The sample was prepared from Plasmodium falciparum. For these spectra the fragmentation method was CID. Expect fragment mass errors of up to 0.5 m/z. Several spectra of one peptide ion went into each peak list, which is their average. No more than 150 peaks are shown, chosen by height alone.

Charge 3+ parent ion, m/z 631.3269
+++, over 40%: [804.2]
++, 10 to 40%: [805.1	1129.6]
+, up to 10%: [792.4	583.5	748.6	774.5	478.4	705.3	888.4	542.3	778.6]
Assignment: VWLNHLPIKEDDAEGR
Conf.: low
Competing matches: -
Peaks accounted for: y14++ 804.2, y10+ 1129.6, b8-H2O++ 478.4